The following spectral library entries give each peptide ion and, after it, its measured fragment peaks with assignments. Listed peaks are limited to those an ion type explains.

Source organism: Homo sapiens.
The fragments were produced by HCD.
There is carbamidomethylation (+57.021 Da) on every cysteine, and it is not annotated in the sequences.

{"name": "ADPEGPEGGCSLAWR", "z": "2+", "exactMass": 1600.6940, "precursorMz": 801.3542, "peaks": [[102.055, 9, "imm E"], [127.087, 21, "internal-GP-CO"], [133.043, 11, "imm C(cam)"], [155.081, 36, "internal-GP"], [158.092, 3, "y1-NH3"], [159.076, 8, "a2"], [159.091, 7, "imm W"], [175.119, 43, "y1"], [185.092, 4, "internal-DP-CO"], [187.072, 12, "b2"], [199.108, 77, "internal-PE-CO"], [213.087, 3, "internal-DP"], [227.103, 100, "internal-PE"], [266.113, 14, "b3-H2O"], [284.124, 75, "b3"], [341.146, 8, "internal-GPEG"], [342.130, 8, "internal-DPE"], [344.171, 7, "y2-NH3"], [361.198, 24, "y2"], [395.156, 3, "b4-H2O"], [399.151, 3, "internal-DPEG"], [413.167, 7, "b4"], [432.235, 28, "y3"], [470.189, 19, "b5"], [510.216, 8, "internal-PEGPE"], [545.320, 9, "y4"], [566.763, 20, "y10^2"], [595.274, 19, "y11^2"], [632.350, 23, "y5"], [699.315, 4, "y13-H2O^2"], [708.322, 29, "y13^2"], [708.825, 33, "y13^2+i"], [792.380, 16, "y6"], [849.403, 24, "y7"], [906.426, 100, "y8"], [1017.452, 11, "y9-H2O"], [1035.468, 33, "y9"], [1132.521, 59, "y10"], [1189.542, 88, "y11"], [1300.564, 7, "y12-H2O"], [1318.588, 18, "y12"]]}
Probability correct: 99%